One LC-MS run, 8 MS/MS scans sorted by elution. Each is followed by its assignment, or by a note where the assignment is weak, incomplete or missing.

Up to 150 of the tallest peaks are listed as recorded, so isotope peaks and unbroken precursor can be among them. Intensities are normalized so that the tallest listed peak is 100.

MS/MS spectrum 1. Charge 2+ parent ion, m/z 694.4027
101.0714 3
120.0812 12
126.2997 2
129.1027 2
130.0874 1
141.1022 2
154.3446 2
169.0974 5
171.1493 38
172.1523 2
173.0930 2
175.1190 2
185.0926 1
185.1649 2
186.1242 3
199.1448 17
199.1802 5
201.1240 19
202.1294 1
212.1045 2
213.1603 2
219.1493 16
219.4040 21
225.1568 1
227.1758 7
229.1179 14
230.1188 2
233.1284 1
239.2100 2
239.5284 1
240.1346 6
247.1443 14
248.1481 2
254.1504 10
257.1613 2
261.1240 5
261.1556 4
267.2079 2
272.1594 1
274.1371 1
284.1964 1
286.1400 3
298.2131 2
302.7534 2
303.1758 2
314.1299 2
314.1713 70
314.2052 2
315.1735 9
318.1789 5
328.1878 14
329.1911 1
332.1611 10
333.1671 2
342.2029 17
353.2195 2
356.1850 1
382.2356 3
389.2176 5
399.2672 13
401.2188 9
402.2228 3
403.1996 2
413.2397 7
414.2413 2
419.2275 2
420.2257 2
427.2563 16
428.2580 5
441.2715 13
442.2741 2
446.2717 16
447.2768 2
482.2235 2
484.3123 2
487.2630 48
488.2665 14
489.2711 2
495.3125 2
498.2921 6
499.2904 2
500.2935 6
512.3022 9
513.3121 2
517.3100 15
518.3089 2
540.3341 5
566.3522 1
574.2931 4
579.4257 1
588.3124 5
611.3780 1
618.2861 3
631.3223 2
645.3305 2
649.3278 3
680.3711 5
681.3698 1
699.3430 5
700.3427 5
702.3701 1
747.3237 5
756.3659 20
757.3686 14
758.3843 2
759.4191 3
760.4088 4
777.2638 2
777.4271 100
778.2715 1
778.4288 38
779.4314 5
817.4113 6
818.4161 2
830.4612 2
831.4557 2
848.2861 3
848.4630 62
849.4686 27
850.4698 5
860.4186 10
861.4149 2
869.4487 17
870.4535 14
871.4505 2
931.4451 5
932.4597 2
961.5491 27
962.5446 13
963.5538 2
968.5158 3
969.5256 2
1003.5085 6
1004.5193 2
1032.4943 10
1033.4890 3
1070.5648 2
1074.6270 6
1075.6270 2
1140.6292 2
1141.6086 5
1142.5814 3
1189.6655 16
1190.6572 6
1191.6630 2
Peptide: VVDLLAPYAK[+57.0215]GGK
Confidence: toss-up, 60%
Alternative assignments: VVDLLAPYAKGGK[+57.0215], long shot, 10%
Same sequence; the site is what is uncertain.
Observed mass: 1386.791 Da
Matched peaks, taking the likeliest candidate:
y7: 777.4271
b3: 314.1713
y8: 848.4630
a2: 171.1493
y7 13C: 778.4288
y8 13C: 849.4686
y9: 961.5491
internal DL-CO: 201.1240
b2: 199.1448
internal DLL: 342.2029
y4: 446.2717
y11: 1189.6655
b4: 427.2563
y5: 517.3100
internal VDL: 328.1878
internal DL: 229.1179
internal VDLL: 441.2715
y9 13C: 962.5446
internal APY: 332.1611
b3 13C: 315.1735
internal DLLA: 413.2397
internal LL: 227.1758
y10: 1074.6270
b4 13C: 428.2580
y7 13C2: 779.4314
y8 13C2: 850.4698
y7^2: 389.2176
internal AP: 169.0974
internal PY: 261.1240
internal LL-CO: 199.1802
b5: 540.3341
y6: 680.3711
y7-NH3: 760.4088
y3: 261.1556
y2-H2O: 186.1242
internal APYA: 403.1996
internal LLA: 298.2131
y9 13C2: 963.5538
y5 13C: 518.3089
y4 13C: 447.2768
internal AK[+57.0215]: 257.1613
a2 13C: 172.1523
internal AP-CO: 141.1022
internal DLLA 13C: 414.2413
y1-H2O: 129.1027
internal VDLL 13C: 442.2741
internal APY 13C: 333.1671
internal YAK[+57.0215]: 420.2257
y10 13C: 1075.6270
internal PYAK[+57.0215]GG: 631.3223
internal DL 13C: 230.1188
b6: 611.3780
internal PY-CO: 233.1284
internal VDL 13C: 329.1911
y6 13C: 681.3698
y1-NH3: 130.0874
internal DL-CO 13C: 202.1294

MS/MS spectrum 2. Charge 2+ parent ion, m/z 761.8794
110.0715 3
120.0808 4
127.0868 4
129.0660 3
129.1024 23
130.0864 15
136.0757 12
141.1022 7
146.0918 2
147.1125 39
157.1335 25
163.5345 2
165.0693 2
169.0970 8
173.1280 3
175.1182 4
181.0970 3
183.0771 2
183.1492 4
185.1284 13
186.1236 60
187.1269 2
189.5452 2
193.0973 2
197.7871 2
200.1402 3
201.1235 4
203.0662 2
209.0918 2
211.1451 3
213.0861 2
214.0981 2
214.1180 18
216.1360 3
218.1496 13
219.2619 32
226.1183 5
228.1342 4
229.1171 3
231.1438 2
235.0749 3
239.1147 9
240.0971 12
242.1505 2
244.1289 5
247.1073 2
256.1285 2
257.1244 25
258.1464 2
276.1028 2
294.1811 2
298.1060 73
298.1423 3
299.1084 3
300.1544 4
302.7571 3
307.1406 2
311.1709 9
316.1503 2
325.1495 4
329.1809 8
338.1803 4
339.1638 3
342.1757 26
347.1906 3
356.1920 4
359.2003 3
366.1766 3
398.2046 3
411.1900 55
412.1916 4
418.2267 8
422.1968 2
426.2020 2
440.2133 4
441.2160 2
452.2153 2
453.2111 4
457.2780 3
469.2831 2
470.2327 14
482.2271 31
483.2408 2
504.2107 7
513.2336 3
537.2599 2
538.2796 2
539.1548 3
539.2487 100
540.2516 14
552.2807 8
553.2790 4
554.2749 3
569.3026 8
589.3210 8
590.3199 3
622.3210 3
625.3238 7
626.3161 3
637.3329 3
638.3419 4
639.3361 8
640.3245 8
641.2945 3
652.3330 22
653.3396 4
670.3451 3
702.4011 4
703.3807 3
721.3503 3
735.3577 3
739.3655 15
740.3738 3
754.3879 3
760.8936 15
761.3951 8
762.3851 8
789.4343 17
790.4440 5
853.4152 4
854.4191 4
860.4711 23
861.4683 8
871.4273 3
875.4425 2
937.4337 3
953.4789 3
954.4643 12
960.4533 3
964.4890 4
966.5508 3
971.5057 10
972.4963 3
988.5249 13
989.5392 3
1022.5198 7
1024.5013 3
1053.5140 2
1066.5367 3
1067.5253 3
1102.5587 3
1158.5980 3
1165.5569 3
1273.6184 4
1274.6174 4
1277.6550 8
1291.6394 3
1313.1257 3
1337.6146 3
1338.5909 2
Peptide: NVQQVTNSIGALC[+47.9847]K
Confidence: very likely, 85%
Mods: trioxidation on C13; Error: -1.0 ppm; Cleavages seen: 12 of 13; Observed mass: 1521.744 Da
Matched peaks:
y5: 539.2487
y2: 298.1060
a2: 186.1236
y3: 411.1900
y1: 147.1125
y4: 482.2271
b3: 342.1757
internal AL-CO: 157.1335
internal QQ: 257.1244
y1-H2O: 129.1024
y6: 652.3330
b2: 214.1180
y1-NH3: 130.0864
y7: 739.3655
y5 13C: 540.2516
b4: 470.2327
internal AL: 185.1284
internal QVT-H2O: 311.1709
b5-NH3: 552.2807
b5: 569.3026
internal QVT: 329.1809
y3 13C: 412.1916
b4-NH3: 453.2111
internal VQ: 228.1342
y6 13C: 653.3396
b3-NH3: 325.1495
internal VQQ: 356.1920
b5-NH3 13C: 553.2790
internal VT: 201.1235
internal VQ-CO: 200.1402
y7-H2O: 721.3503
internal VT-CO: 173.1280
b8: 871.4273
y12-H2O: 1291.6394
y9-NH3: 937.4337
b10-NH3: 1024.5013
y2 13C: 299.1084
b6: 670.3451
y7 13C: 740.3738
internal GA: 129.0660
y10: 1053.5140
a2 13C: 187.1269
internal SIG: 258.1464
internal IGA: 242.1505

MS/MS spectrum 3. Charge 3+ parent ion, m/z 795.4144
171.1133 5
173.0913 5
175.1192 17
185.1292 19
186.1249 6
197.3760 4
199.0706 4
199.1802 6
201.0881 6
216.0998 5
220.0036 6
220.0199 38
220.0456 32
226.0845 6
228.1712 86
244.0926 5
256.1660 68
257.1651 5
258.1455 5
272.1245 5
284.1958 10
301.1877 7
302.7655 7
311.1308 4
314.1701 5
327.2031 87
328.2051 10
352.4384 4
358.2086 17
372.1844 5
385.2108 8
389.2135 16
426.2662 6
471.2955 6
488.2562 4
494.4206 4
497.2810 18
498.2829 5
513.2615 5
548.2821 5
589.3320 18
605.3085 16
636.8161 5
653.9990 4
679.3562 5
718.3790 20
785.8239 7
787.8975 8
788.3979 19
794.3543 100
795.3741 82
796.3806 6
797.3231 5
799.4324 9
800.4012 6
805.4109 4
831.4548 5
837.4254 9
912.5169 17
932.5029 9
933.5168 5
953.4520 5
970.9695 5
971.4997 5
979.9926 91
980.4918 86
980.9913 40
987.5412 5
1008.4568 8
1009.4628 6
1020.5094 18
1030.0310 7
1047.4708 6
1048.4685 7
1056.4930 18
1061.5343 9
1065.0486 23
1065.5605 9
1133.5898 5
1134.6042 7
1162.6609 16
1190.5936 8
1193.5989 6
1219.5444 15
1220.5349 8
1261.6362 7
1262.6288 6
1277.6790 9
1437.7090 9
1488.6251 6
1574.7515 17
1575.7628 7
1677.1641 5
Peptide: K[+27.9949]VAVPSTVHC[+57.0215]DHLIEAQIGGPK
Confidence: very likely, 90%
Mods: formylation on K1 and carbamidomethylation on C10; Error: -4.4 ppm; Cleavages seen: 13 of 21; Taxon: Drosophila melanogaster; Observed mass: 2383.221 Da
Matched peaks:
y18^2: 979.9926
b3: 327.2031
y18^2 13C: 980.4918
a2: 228.1712
b2: 256.1660
y18^2 13C2: 980.9913
y20^2: 1065.0486
y9: 912.5169
y4: 358.2086
y11: 1162.6609
b3 13C: 328.2051
y13: 1437.7090
y15^2: 837.4254
y8: 799.4324
y12: 1277.6790
y14^2: 787.8975
internal VPST: 385.2108
y3: 301.1877
y5: 471.2955
internal EA: 201.0881
internal IEA: 314.1701
internal VA: 171.1133
internal EA-CO: 173.0913

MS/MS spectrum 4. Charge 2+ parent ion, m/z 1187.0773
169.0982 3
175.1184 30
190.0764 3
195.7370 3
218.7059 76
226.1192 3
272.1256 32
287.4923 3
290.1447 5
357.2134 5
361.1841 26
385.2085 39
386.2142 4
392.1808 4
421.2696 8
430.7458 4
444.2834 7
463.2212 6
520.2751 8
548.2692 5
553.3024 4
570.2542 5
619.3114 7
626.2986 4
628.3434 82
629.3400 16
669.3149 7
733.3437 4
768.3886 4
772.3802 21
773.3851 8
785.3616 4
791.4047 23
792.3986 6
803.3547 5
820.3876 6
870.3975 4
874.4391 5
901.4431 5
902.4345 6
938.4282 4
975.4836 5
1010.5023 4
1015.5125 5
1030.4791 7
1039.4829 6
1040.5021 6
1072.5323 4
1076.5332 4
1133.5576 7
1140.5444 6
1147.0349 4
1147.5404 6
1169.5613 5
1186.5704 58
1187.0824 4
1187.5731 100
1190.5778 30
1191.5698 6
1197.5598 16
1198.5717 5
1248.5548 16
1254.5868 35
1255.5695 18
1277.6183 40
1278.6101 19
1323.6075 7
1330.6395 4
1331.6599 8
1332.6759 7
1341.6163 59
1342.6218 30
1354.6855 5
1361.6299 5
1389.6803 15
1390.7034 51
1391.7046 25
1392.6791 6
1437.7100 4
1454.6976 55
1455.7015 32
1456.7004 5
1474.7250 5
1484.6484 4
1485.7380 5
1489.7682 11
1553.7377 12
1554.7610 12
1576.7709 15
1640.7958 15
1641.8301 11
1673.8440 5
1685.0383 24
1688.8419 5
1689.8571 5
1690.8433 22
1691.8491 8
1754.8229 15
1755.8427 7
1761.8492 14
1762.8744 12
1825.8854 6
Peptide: K[+27.9949]DLYANSVLSGGTTM[+15.9949]YPGIADR
Confidence: very likely, 85%
Mods: formylation on K1 and oxidation on M15; Error: +3.5 ppm; Cleavages seen: 18 of 21; Taxon: Drosophila melanogaster; Observed mass: 2372.140 Da
Matched peaks:
y6: 628.3434
y13: 1341.6163
y14: 1454.6976
y14-CH4SO: 1390.7034
y13-CH4SO: 1277.6183
b3: 385.2085
y12: 1254.5868
y14 13C: 1455.7015
b2: 272.1256
y1: 175.1184
y13 13C: 1342.6218
y12-CH4SO: 1190.5778
y3: 361.1841
y14-CH4SO 13C: 1391.7046
y7: 791.4047
y17-CH4SO: 1690.8433
y11: 1197.5598
y17: 1754.8229
y16: 1640.7958
y15: 1553.7377
y15-CH4SO: 1489.7682
a4: 520.2751
y17-CH4SO 13C: 1691.8491
y13-H2O: 1323.6075
b5: 619.3114
y11-CH4SO: 1133.5576
y18: 1825.8854
b8-NH3: 902.4345
internal DLYA: 463.2212
y9: 1039.4829
b7: 820.3876
y10: 1140.5444
y8-CH4SO: 874.4391
y11 13C: 1198.5717
b7-NH3: 803.3547
y14 13C2: 1456.7004
y2: 290.1447
b8-H2O: 901.4431
b9-NH3: 1015.5125
a3: 357.2134
b4: 548.2692
y15-H2O^2: 768.3886
p^2: 1187.0824
internal DLY: 392.1808
b3 13C: 386.2142
y8: 938.4282
b6: 733.3437
y10-CH4SO: 1076.5332

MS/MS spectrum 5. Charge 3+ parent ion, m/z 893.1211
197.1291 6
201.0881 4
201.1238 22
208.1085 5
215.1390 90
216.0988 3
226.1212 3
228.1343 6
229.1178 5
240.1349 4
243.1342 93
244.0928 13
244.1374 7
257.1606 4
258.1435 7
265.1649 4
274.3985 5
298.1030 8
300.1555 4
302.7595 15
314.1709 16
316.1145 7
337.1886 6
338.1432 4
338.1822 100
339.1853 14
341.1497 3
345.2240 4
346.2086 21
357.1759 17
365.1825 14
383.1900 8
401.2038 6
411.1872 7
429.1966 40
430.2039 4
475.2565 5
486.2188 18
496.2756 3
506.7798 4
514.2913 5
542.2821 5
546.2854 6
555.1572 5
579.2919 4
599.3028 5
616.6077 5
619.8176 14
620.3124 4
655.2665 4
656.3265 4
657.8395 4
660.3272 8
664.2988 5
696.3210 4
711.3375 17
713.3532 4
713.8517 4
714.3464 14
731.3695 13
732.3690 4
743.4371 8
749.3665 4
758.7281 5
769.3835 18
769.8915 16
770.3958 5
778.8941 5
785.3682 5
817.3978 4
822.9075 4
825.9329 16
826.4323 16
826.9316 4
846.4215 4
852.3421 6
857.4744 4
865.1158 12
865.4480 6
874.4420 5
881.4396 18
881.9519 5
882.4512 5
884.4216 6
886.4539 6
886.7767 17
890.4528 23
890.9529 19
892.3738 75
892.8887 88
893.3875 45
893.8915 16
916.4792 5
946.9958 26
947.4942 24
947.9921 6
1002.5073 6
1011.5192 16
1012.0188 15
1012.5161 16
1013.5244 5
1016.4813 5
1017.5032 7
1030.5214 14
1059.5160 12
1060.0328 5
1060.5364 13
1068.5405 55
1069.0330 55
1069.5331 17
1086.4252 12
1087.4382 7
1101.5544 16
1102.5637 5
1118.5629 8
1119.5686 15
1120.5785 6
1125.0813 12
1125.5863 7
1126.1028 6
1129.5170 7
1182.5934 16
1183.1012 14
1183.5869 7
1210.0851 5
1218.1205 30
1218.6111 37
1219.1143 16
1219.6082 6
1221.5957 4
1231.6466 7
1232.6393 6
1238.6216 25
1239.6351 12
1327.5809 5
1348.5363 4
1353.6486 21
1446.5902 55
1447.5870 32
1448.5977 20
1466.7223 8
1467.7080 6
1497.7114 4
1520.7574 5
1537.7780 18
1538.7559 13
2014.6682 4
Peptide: LEADINELEIALDHANK[+57.0215]ANAEAQK
Confidence: very likely, 90%
Mods: carbamidomethylation on K17; Error: +2.2 ppm; Cleavages seen: 20 of 23; Observed mass: 2676.341 Da
Matched peaks:
b2: 243.1342
a2: 215.1390
y19^2 13C: 1069.0330
y19^2: 1068.5405
b4: 429.1966
y22^2: 1218.1205
y17^2: 946.9958
y11: 1238.6216
y17^2 13C: 947.4942
y16^2: 890.4528
internal DI-CO: 201.1238
y3: 346.2086
y12: 1353.6486
y16^2 13C: 890.9529
y14^2: 769.3835
internal NELE: 486.2188
b16^2: 881.4396
y14: 1537.7780
y7-H2O^2: 357.1759
y19^2 13C2: 1069.5331
y18^2 13C2: 1012.5161
y18^2: 1011.5192
y21^2: 1182.5934
b3: 314.1709
y14^2 13C: 769.8915
y10: 1101.5544
y15^2: 825.9329
y15^2 13C: 826.4323
y18^2 13C: 1012.0188
y11^2: 619.8176
y21^2 13C: 1183.1012
y9: 1030.5214
y7-NH3: 714.3464
y7: 731.3695
internal NE: 244.0928
y20^2: 1125.0813
y11 13C: 1239.6351
y19-H2O^2: 1059.5160
y13: 1466.7223
internal EAD-H2O: 298.1030
y6: 660.3272
y20^2 13C: 1125.5863
b2 13C: 244.1374
y2-NH3: 258.1435
internal EAD: 316.1145
b4-H2O: 411.1872
y5: 546.2854
y18-H2O^2: 1002.5073
internal IN: 228.1343
y17^2 13C2: 947.9921
a4: 401.2038
a5: 514.2913
b5: 542.2821
y14^2 13C2: 770.3958
y8: 916.4792
y4: 475.2565
y19-NH3^2: 1060.0328
internal DI: 229.1178
y10 13C: 1102.5637
y14-NH3: 1520.7574
b7: 785.3682
y16-NH3^2: 881.9519
y16-NH3^2 13C: 882.4512
internal ADI: 300.1555
y11-NH3: 1221.5957
b6: 656.3265
b4 13C: 430.2039
y2-H2O: 257.1606
internal EA: 201.0881
y15^2 13C2: 826.9316
y7 13C: 732.3690
y7-H2O: 713.3532
internal NE-CO: 216.0988

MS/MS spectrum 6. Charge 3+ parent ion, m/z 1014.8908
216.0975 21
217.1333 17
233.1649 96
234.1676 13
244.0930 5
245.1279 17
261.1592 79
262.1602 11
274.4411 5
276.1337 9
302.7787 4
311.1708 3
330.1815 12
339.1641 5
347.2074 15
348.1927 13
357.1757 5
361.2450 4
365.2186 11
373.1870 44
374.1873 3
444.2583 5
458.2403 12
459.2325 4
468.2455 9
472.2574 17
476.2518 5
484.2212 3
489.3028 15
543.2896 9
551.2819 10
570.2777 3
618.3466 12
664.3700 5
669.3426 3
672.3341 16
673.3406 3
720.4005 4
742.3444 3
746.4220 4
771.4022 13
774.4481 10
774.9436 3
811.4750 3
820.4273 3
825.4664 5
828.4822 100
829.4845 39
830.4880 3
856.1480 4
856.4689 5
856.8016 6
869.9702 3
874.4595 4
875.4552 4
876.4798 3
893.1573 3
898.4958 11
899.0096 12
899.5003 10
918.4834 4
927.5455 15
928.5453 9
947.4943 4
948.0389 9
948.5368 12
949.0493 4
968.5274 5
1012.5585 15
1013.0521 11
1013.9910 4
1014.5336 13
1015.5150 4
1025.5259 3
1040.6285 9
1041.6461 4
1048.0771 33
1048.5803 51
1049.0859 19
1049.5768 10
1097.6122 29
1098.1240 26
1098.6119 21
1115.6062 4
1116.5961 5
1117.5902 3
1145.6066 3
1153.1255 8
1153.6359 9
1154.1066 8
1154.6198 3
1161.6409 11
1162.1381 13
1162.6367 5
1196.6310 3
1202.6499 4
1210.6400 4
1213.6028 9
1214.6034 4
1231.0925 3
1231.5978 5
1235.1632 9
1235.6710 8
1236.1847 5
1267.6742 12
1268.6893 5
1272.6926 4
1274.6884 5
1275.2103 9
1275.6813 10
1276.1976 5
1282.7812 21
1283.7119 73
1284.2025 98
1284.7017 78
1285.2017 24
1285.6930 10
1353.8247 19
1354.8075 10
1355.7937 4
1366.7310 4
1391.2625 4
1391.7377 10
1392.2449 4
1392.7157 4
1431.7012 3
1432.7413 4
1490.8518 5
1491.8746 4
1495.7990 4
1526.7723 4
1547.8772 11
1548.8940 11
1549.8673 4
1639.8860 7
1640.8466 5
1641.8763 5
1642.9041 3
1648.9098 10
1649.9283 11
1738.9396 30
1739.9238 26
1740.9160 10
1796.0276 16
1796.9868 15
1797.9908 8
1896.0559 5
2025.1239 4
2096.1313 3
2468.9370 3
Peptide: FLSQPFQVAEVFTGHAGK[+58.0055]LVPLEQTIK
Confidence: toss-up, 40%
Observed mass: 3041.651 Da
Matched peaks:
y7: 828.4822
a2: 233.1649
b2: 261.1592
y19^2: 1048.5803
internal QPF: 373.1870
y7 13C: 829.4845
internal SQ: 216.0975
y19^2 13C: 1049.0859
internal PF: 245.1279
internal PF-CO: 217.1333
internal PFQV: 472.2574
internal PFQVAE: 672.3341
y16: 1796.9868
y8: 927.5455
y4: 489.3028
a2 13C: 234.1676
b3: 348.1927
b3-H2O: 330.1815
y16^2: 899.0096
y5: 618.3466
b4-H2O: 458.2403
b2 13C: 262.1602
y23-NH3^2: 1275.6813
y12: 1354.8075
y25^2: 1391.7377
internal PFQVA: 543.2896
internal PLEQ: 468.2455
y9: 1040.6285
y8 13C: 928.5453
internal FQ: 276.1337
y21-H2O^2 13C: 1153.6359
y23-H2O^2: 1275.2103
y21-H2O^2: 1153.1255
y16 13C: 1797.9908
b4: 476.2518
y17: 1896.0559
y15^2: 825.4664
y25^2 13C: 1392.2449
y3: 361.2450
y13^2: 746.4220
b4-NH3: 459.2325
b8: 947.4943
y13: 1491.8746
y18: 2025.1239
internal PFQVAE 13C: 673.3406
internal QPF 13C: 374.1873
y19: 2096.1313
y7 13C2: 830.4880

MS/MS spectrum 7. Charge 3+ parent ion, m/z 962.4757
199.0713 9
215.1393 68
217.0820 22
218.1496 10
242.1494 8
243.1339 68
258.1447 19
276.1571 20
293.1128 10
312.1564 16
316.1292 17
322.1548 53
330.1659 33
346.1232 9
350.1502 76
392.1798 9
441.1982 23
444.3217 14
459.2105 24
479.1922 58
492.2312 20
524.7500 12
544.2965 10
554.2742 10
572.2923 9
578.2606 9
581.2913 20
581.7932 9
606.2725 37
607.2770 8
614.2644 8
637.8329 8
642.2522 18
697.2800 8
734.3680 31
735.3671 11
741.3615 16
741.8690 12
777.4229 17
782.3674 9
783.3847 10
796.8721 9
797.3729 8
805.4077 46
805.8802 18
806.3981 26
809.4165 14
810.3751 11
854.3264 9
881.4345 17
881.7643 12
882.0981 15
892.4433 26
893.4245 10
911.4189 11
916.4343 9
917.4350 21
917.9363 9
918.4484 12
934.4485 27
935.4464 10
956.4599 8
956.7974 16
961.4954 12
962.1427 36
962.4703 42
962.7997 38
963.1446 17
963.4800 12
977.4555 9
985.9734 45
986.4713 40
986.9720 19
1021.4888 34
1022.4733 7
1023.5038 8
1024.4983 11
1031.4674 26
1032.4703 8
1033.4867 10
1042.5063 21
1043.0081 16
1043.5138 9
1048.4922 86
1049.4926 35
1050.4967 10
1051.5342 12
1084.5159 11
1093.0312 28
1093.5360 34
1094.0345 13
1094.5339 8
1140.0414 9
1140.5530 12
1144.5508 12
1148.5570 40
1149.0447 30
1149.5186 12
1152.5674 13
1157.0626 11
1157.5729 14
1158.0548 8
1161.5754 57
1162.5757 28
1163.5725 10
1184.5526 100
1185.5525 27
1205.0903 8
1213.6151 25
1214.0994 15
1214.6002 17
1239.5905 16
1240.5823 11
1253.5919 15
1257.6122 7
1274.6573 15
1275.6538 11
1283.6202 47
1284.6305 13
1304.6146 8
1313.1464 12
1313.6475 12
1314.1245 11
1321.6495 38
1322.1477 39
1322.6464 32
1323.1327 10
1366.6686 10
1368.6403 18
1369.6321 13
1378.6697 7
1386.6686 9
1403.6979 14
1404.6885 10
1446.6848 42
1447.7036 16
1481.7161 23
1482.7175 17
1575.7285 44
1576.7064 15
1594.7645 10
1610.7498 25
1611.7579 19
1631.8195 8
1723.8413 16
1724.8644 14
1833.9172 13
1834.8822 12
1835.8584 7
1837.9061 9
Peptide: LESELQTLHSDLDELLNEAKNSEEK picked at isotope +1
Confidence: near certain, 99%
Mods: none; Cleavages seen: 20 of 24; Observed mass: 2884.405 Da (M+1 peak)
Matched peaks:
y9: 1048.4922
b2: 243.1339
a2: 215.1393
y10: 1161.5754
y7: 805.4077
y17^2: 985.9734
p^3 13C: 962.4703
y17^2 13C: 986.4713
y20-NH3^2: 1148.5570
y23^2 13C: 1322.1477
y23^2: 1321.6495
p^3 13C2: 962.7997
y5: 606.2725
p^3: 962.1427
y9 13C: 1049.4926
y19^2 13C: 1093.5360
b3: 330.1659
y23^2 13C2: 1322.6464
y6: 734.3680
y10 13C: 1162.5757
y19^2: 1093.0312
y8: 934.4485
y9-NH3: 1031.4674
y21^2: 1213.6151
b14: 1610.7498
b4: 459.2105
b4-H2O: 441.1982
b13: 1481.7161
internal ES: 217.0820
y16^2: 917.4350
y18^2: 1042.5063
y4: 492.2312
y2: 276.1571
y10^2: 581.2913
b14 13C: 1611.7579
y2-H2O: 258.1447
y17^2 13C2: 986.9720
b14^2: 805.8802
b13 13C: 1482.7175
y23^3: 881.4345
b3-H2O: 312.1564
b15: 1723.8413
b13^2: 741.3615
p-NH3^3 13C: 956.7974
y18^2 13C: 1043.0081
y11: 1274.6573
b11: 1253.5919
y23^3 13C2: 882.0981
y12: 1403.6979
y20^2 13C: 1157.5729
y19^2 13C2: 1094.0345
y23^3 13C: 881.7643
y10-NH3: 1144.5508
y23-NH3^2 13C: 1313.6475
b13^2 13C: 741.8690
y23-NH3^2: 1313.1464
y9^2: 524.7500
b9: 1051.5342
y11 13C: 1275.6538
y6 13C: 735.3671
y19-NH3^2: 1084.5159
y20^2: 1157.0626
y8 13C: 935.4464
a5: 544.2965
b7-H2O: 783.3847
y10 13C2: 1163.5725
y9 13C2: 1050.4967
b5-H2O: 554.2742
b12: 1366.6686
b5: 572.2923
y10^2 13C: 581.7932
b14-H2O^2: 796.8721
y16^2 13C: 917.9363
internal ESE: 346.1232
y8-H2O: 916.4343
internal ES-H2O: 199.0713
y18^2 13C2: 1043.5138
y17-NH3^2: 977.4555
p-NH3^3: 956.4599
y14: 1631.8195
y11^2: 637.8329
y5 13C: 607.2770
y19^2 13C3: 1094.5339
internal LQ: 242.1494
y9-NH3 13C: 1032.4703
b14-H2O^2 13C: 797.3729
y11-NH3: 1257.6122

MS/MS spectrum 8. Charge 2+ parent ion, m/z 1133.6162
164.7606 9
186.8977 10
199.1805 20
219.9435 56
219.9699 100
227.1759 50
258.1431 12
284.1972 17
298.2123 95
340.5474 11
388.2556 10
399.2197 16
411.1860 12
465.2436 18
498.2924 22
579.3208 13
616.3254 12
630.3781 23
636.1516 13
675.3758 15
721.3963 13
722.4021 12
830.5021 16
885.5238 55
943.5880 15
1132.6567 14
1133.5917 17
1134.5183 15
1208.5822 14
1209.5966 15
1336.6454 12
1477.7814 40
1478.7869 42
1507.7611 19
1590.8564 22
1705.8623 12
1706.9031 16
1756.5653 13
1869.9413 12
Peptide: not identified
Observed mass: 2265.218 Da

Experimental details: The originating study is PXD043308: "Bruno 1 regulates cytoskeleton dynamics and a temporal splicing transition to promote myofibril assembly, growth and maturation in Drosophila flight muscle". Sample species: Drosophila melanogaster. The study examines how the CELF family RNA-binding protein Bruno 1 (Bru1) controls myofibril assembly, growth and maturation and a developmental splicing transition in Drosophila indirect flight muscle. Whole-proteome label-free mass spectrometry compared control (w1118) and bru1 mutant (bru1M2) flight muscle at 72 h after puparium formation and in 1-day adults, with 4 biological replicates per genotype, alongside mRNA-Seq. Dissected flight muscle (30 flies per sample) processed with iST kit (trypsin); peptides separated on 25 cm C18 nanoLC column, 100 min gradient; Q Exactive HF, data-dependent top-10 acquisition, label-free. Sample conditions: material: flight muscle. The sample was digested using trypsin. These are HCD spectra acquired on Q Exactive HF.